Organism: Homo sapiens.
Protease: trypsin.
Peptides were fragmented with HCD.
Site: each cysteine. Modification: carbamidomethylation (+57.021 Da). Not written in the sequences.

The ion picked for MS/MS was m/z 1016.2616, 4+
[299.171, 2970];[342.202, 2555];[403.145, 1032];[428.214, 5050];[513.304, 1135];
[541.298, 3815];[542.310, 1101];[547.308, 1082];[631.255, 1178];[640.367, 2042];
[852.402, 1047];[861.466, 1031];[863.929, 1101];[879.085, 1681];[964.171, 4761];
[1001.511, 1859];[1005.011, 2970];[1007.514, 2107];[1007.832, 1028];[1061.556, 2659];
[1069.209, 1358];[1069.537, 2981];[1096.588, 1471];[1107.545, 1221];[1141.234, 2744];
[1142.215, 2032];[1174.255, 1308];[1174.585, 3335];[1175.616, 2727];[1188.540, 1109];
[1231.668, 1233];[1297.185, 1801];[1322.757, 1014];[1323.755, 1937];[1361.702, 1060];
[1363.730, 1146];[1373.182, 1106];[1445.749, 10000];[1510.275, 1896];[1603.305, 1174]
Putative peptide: AQVEIVTDGEEPAEMIQVLGPKPALKEGNPEEDLTADK isolated at M+1 (90%)
Formula: C175H286N44O64S
Bond coverage: 16 of 37
Observed mass: 4061.017 Da (M+1 peak)
Residues the ladder does not order: A1-V3, G9-E10, P12-A13, I16-V18, G20-K22, P23-E27, G28-D33, L34-K38
Annotated peaks: y5 at 547.31, y11 at 1188.54, y16++ at 863.93, y19++ at 1005.01, y20++ at 1061.56, y23++ at 1231.67, y24++ at 1297.19, y25++ at 1361.70, y27++ at 1445.75, y27+++ at 964.17, y28++ at 1510.28, y30++ at 1603.31, y30+++ at 1069.21, y31+++ at 1107.55, y32+++ at 1141.23, y33+++ at 1174.26, b3 at 299.17, b4 at 428.21, b5 at 541.30, b6 at 640.37, b26-H2O++ at 1363.73, a5 at 513.30, internal VEI at 342.20, internal TDGE at 403.15, y30+++ isotope at 1069.54, y33+++ isotope at 1174.59